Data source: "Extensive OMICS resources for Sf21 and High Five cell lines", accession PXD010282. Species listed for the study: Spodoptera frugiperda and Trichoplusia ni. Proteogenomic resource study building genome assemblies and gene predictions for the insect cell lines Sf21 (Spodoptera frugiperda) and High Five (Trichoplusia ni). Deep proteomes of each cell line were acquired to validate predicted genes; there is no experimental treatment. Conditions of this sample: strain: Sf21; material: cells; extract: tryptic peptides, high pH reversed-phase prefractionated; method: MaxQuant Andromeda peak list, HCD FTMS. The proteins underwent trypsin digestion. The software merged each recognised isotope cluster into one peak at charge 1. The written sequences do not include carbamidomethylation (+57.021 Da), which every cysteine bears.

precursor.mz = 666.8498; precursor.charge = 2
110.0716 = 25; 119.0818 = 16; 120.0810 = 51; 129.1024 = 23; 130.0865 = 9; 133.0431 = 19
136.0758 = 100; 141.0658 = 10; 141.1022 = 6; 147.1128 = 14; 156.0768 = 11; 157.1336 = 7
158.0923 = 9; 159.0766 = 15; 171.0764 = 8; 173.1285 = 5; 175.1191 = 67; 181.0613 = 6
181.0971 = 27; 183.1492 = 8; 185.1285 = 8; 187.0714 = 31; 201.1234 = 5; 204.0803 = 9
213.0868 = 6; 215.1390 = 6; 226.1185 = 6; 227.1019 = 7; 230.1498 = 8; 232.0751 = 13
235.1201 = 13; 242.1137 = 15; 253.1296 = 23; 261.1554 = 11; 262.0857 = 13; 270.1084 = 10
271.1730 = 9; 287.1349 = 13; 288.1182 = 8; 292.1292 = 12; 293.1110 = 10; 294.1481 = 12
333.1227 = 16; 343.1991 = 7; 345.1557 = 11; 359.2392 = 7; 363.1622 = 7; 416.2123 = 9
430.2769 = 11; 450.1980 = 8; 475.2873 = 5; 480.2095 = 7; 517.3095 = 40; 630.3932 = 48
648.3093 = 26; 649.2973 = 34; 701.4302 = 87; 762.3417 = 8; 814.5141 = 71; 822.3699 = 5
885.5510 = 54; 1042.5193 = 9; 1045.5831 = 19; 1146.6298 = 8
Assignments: {"y1": 175.1191, "y3": 359.2392, "y4": 430.2769, "y5": 517.3095, "y6": 630.3932, "y7": 701.4302, "y8": 814.5141, "y9": 885.5510, "y10": 1045.5831, "y11": 1146.6298, "b2": 187.0714, "b3": 288.1182, "y1-NH3": 158.0923, "y2-NH3": 271.1730, "b3-H2O": 270.1084, "a2": 159.0766, "internal AL-CO": 157.1336, "internal LS-CO": 173.1285, "internal AL": 185.1285, "internal LS": 201.1234, "internal CA-CO": 204.0803, "internal CA": 232.0751, "internal TC": 262.0857, "internal TCA": 333.1227, "internal ALSA": 343.1991, "Imm-C(cam)": 133.0431}
Assignment: GETCALALSAALR (confidence 99%)
Elemental formula: C55H97N17O19S
Theoretical neutral mass: 1331.6867 Da
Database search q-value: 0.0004
Observed mass: 1331.685 Da